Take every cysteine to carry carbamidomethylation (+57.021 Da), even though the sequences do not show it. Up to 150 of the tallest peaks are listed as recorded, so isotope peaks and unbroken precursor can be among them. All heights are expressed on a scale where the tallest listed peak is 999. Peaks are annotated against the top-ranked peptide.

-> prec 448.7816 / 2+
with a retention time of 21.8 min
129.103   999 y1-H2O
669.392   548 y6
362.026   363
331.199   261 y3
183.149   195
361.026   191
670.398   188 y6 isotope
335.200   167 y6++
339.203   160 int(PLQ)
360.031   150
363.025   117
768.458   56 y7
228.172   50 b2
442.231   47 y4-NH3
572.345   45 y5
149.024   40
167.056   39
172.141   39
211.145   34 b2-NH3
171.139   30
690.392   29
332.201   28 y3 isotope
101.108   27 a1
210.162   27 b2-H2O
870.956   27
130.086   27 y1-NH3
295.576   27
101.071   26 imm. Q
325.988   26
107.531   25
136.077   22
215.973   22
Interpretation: KVPLQPSK 99%
Elemental formula: C41H73N11O11 | Calculated monoisotopic mass: 895.5491 Da | Protein match: Fibrosin-1-like protein (FBRSL1, Q9HCM7)

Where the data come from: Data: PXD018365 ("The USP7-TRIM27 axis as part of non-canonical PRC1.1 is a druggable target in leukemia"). The sample was prepared from Homo sapiens. The study examines how the deubiquitinase USP7 and TRIM27 contribute to the non-canonical PRC1.1 Polycomb complex in leukemia cells. GFP-tagged Polycomb subunits or USP7 were pulled down from K562 nuclear extracts, and interactors were quantified label-free. Pull-downs compared USP7 inhibitor (P22077) treatment with DMSO vehicle. The sample: strain: K562; genotype: expressing GFP-RING1B; treatment: vehicle (DMSO); extract: GFP-Trap pull-down. Digest: trypsin. The peptide ions were fragmented by HCD; the mass spectrometer was Q Exactive.